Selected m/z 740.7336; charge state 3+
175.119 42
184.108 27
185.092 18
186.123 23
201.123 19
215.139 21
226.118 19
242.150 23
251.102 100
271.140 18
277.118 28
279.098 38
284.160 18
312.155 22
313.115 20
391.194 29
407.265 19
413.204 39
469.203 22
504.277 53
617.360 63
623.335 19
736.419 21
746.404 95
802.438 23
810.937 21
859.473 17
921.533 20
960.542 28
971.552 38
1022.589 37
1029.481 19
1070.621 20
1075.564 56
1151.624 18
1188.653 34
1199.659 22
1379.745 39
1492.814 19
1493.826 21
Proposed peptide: (+57.02)-VNDTIQIDLETGKITDFIK
ID confidence: 0.65
Precursor neutral mass: 2219.179 Da
Identified fragments: 271.140: b2 | 407.265: y3 | 469.203: b4-H2O | 504.277: y4-H2O | 623.335: y5 | 736.419: y6 | 802.438: y14-NH3^2+ | 810.937: y14^2+ | 921.533: y8 | 1022.589: y9 | 1151.624: y10 | 1379.745: y12 | 1492.814: y13 | 1493.826: y13 M+1

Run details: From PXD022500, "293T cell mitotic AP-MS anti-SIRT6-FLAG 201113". The sample was prepared from Homo sapiens. Recorded for this sample: strain: HEK293T; material: cells; treatment: paclitaxel (mitotic arrest); time: mitosis; medium: DMEM with 10% fetal bovine serum; extract: anti-FLAG immunoprecipitation, in-gel digest. The digest was prepared with trypsin. Spectra were acquired by HCD fragmentation; the instrument was Q Exactive HF.